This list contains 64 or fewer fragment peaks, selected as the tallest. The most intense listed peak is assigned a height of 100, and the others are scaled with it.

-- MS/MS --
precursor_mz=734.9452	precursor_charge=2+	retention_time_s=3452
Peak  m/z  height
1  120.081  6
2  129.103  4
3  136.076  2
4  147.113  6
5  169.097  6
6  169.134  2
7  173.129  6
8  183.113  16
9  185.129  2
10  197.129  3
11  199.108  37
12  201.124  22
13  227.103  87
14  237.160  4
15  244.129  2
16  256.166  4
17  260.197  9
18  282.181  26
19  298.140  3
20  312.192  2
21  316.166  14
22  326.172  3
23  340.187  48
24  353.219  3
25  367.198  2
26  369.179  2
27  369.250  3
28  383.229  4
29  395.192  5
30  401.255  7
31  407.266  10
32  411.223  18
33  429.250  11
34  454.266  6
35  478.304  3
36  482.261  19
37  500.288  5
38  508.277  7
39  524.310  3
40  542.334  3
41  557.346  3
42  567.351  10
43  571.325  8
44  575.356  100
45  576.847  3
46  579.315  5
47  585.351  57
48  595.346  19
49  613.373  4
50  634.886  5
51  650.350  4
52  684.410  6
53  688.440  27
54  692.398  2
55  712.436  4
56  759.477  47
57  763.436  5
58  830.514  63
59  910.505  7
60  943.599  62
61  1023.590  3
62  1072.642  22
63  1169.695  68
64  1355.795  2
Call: ISVPELAALPAFLK
How sure: confident, 99%
Modified residues: none
Molecular formula: C71H117N15O18
Share of listed intensity explained: 89%
Observed mass: 1467.876 Da
Residues whose order the peaks leave open: none
Annotation:
y1	147.113
y2	260.197
y3	407.266
y4	478.304
y5	575.356
y6	688.440
y7	759.477
y8	830.514
y9	943.599
y10	1072.642
y11	1169.695
y11^2	585.351
y12^2	634.886
y13	1355.795
b2	201.124
y1-H2O	129.103
b2-H2O	183.113
b3-H2O	282.181
b5-H2O	508.277
b7-H2O	692.398
b8-H2O	763.436
a2	173.129
internal PA	169.097
internal VP-CO	169.134
internal LA	185.129
internal VP	197.129
internal PE-CO	199.108
internal PE	227.103
internal LAA	256.166
internal PAF	316.166
internal VPE	326.172
internal PEL	340.187
internal AALP	353.219
internal LAAL	369.250
internal PELA	411.223
internal LPAF	429.250
internal PELAA	482.261
internal PELAAL	595.346
immonium F	120.081

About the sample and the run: Species of origin: Homo sapiens. The fragmentation method was HCD.